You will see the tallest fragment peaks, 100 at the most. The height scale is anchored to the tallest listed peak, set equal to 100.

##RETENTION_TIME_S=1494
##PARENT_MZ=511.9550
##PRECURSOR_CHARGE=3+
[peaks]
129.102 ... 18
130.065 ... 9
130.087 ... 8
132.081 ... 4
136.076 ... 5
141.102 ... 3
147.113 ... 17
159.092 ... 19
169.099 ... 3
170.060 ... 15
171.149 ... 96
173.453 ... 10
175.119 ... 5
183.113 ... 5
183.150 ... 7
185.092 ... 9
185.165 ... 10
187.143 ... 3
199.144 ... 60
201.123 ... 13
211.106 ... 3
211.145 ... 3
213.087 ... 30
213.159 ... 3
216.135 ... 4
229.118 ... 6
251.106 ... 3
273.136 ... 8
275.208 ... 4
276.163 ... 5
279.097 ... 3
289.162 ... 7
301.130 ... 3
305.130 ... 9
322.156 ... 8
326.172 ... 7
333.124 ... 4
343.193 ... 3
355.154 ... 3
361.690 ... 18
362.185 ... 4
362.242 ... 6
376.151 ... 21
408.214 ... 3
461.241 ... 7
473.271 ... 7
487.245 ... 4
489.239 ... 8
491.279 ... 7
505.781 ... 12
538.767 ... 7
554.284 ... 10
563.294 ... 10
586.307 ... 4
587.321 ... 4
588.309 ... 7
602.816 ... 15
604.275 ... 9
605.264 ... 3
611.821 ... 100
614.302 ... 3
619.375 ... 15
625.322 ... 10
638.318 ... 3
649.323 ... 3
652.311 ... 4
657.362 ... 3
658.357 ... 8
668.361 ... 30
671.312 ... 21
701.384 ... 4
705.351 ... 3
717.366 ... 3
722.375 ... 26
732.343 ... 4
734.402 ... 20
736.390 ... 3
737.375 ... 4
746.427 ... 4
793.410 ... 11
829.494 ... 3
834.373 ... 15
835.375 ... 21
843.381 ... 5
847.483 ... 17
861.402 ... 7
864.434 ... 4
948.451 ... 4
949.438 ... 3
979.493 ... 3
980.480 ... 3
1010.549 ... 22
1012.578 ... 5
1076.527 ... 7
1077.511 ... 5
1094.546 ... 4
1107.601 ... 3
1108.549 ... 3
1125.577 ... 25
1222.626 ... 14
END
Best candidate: VVLPDYLDKESKK
P(correct): 99%
Other candidates: n/a
Mods: none
Chemical formula: C70H116N16O22
Calculated mass: 1532.8450 Da
Protein: Probable cytosol aminopeptidase (pepA, Q8RHT8)
Protein positions: 25-37
Species: Fusobacterium nucleatum
Measured neutral mass: 1532.843 Da
Peak labels: {"y1-H2O": 129.102, "y1-NH3": 130.087, "immonium Y": 136.076, "y1": 147.113, "a2": 171.149, "int(LP-CO)": 183.150, "int(PD-CO)": 185.092, "int(VL-CO)": 185.165, "b2": 199.144, "int(LD-CO)": 201.123, "int(LP)": 211.145, "int(PD)": 213.087, "int(VL)": 213.159, "int(SK)": 216.135, "int(LD)": 229.118, "y2": 275.208, "int(DY)": 279.097, "int(LPD)": 326.172, "y3": 362.242, "int(PDY)": 376.151, "y10+++": 408.214, "y4-H2O": 473.271, "y4": 491.279, "y8++": 505.781, "y9-H2O++": 554.284, "y9++": 563.294, "y10-H2O++": 602.816, "y10++": 611.821, "y5": 619.375, "y11++": 668.361, "y6-NH3": 717.366, "y6": 734.402, "y7": 847.483, "y8": 1010.549, "y9-NH3": 1108.549, "y9": 1125.577, "y10": 1222.626}

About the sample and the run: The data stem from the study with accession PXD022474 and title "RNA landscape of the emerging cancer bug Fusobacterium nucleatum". The sample was prepared from Fusobacterium nucleatum subsp. nucleatum ATCC 23726. The protein sample was treated with trypsin for digestion. The instrument in this experiment was Orbitrap Fusion; ions were fragmented by HCD.